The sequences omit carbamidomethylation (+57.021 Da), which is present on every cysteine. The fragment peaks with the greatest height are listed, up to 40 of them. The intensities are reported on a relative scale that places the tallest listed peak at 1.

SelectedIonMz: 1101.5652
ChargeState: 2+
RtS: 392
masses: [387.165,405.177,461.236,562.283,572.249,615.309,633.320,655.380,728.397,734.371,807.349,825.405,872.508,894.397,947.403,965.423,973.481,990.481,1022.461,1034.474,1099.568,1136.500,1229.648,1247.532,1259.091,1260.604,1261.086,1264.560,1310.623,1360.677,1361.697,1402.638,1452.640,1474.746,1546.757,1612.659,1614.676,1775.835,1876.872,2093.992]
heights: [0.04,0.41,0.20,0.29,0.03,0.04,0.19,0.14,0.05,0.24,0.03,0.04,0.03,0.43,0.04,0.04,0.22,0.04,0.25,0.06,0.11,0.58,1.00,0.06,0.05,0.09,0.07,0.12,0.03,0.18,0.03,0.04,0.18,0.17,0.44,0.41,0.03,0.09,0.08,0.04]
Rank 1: VLITDWNMPEMN[Deamidated]GLDLVIK (75%)
Neutral mass: 2201.116 Da
What each peak is:
mz,ion
872.508,y8
1229.648,y11 +PEM
1360.677,y12 +M
1474.746,y13 +N
1775.835,y15 +DW
1876.872,y16 +T
728.397,b6
973.481,b8 +NM
825.405,b7-NH3

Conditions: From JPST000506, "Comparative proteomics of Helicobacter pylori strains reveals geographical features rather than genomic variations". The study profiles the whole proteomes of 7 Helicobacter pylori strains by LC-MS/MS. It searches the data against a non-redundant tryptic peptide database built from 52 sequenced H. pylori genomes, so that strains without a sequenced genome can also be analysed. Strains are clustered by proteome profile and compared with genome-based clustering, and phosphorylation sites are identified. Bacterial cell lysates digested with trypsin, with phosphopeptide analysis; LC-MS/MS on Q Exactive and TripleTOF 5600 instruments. Sample details: organism: Helicobacter pylori. The digest was prepared with trypsin.